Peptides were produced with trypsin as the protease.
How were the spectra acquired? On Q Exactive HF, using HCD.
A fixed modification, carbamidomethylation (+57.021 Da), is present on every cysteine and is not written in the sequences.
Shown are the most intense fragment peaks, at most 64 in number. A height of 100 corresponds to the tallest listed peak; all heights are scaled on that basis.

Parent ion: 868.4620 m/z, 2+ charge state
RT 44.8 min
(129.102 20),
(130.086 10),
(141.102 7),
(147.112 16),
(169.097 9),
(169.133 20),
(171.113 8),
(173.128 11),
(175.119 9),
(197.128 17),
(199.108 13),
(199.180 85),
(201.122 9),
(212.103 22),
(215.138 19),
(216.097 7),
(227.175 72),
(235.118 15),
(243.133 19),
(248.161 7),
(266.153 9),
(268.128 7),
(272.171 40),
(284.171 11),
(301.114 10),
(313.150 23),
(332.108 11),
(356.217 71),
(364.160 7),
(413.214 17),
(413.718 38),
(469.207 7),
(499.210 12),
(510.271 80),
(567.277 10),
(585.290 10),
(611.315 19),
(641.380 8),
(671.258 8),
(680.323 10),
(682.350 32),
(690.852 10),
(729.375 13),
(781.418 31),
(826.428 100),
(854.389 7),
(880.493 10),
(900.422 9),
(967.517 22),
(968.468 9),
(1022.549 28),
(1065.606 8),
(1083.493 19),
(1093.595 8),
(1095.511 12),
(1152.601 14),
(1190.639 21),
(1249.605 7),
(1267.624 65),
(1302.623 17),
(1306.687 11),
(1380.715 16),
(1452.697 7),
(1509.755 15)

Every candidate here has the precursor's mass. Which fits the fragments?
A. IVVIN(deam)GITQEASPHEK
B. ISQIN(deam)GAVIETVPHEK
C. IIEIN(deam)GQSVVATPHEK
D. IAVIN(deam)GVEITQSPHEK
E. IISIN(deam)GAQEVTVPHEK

Choice C, IIEIN(deam)GQSVVATPHEK.

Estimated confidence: 0.99
Fragment assignments: [(199.18, "a2"), (510.27, "y4"), (227.18, "b2"), (356.22, "b3"), (1267.62, "y12"), (682.35, "y6"), (781.42, "y7"), (967.52, "y9"), (129.10, "y1-H2O"), (243.13, "internal-IE"), (611.32, "y5"), (215.14, "internal-IE-CO"), (413.21, "y3"), (147.11, "y1"), (1380.72, "y13"), (235.12, "internal-PH"), (1509.76, "y14"), (1152.60, "y11"), (199.11, "internal-TP"), (1306.69, "b13-NH3"), (880.49, "y8"), (130.09, "y1-NH3"), (301.11, "internal-N(deam)GQ"), (690.85, "y13^2+"), (171.11, "internal-VA"), (364.16, "internal-PHE"), (216.10, "internal-QS"), (1249.61, "y12-H2O")]